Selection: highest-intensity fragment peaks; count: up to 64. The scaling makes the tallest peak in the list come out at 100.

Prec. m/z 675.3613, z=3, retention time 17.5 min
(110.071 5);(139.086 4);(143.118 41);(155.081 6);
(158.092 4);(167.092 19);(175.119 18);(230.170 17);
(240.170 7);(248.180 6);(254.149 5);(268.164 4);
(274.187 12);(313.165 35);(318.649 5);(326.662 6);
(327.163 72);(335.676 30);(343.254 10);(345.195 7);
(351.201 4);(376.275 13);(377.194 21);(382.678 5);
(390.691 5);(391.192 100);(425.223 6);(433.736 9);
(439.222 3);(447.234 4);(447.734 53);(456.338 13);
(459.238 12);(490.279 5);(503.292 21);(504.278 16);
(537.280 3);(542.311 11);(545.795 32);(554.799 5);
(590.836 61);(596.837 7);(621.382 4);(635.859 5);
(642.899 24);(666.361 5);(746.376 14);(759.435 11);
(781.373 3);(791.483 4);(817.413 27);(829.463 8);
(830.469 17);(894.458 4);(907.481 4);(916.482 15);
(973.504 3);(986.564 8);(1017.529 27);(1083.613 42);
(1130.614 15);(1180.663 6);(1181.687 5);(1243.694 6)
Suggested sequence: (+229.16)-DNH(+57.02)QLLTVAAGDNTLR - 90%
Molecular formula: C82[13C]4H143N26[15N]O29; Precursor error: -1.4 ppm; Share of listed intensity explained: 50%; Source protein: Acetylornithine aminotransferase (argD, A0A3T1CEM2); Protein positions: 350-365; Observed mass: 2023.062 Da; Stretches of unproven order: A10-D12, N13-L15
Assigned peaks: 110.071 Imm-H; 158.092 y1-NH3; 175.119 y1; 230.170 whole tag; 318.649 b3-NH3^2; 327.163 b3^2; 345.195 b1; 382.678 b4-NH3^2; 391.192 b4^2; 439.222 b5-NH3^2; 447.734 b5^2; 459.238 b2; 503.292 y4; 504.278 b6^2; 545.795 b7-H2O^2; 554.799 b7^2; 666.361 b10-H2O^2; 746.376 y7; 781.373 b4; 817.413 y8; 894.458 b5; 916.482 y9; 1017.529 y10; 1130.614 y11; 1243.694 y12

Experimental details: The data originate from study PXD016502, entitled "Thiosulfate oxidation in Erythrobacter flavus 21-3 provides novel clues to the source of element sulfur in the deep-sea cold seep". The sample was obtained from Qipengyuania flava. Experimental condition: strain: 21-3; genome: CP032228; material: cells; genotype: wild type; medium: 2216E marine broth in artificial seawater. The digesting enzyme was trypsin. The instrument was Q Exactive Plus, and the fragmentation method was HCD.